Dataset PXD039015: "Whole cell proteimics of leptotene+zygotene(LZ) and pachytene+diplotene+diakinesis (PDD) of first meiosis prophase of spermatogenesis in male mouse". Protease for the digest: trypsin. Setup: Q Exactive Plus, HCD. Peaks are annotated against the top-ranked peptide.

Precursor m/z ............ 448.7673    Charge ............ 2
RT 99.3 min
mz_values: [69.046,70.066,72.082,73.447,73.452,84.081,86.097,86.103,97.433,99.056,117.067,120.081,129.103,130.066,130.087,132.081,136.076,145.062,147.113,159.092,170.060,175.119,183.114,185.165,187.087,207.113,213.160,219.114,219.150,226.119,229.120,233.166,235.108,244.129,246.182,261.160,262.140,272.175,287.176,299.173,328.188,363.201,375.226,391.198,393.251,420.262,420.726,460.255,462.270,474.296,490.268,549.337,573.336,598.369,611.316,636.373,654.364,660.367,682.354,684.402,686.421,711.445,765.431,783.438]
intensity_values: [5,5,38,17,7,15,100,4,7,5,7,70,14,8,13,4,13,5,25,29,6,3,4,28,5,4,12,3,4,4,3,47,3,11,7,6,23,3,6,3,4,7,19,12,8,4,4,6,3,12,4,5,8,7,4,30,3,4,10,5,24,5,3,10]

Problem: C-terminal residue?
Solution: K (lysine).

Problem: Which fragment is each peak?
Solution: 72.082 = imm(V), 84.081 = imm(K-NH3), 86.097 = imm(L/I), 117.067 = internal-SG-CO, 120.081 = imm(F), 129.103 = y1-H2O, 130.087 = y1-NH3, 145.062 = internal-SG, 147.113 = y1, 207.113 = internal-FS-CO, 226.119 = internal-SGV-H2O, 233.166 = a2, 235.108 = internal-FS, 244.129 = internal-SGV, 246.182 = y2, 261.160 = b2, 391.198 = internal-FSGV, 393.251 = y3, 549.337 = y5, 636.373 = y6, 765.431 = y7-H2O, 783.438 = y7

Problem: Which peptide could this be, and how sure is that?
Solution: LFSGVFVK
How sure: very high, 99%

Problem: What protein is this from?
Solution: Large ribosomal subunit protein uL30-like 1 (Rpl7l1, Q9D8M4), residues 115 to 122.

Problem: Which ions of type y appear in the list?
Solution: y1, y2, y3, y5, y6 and y7.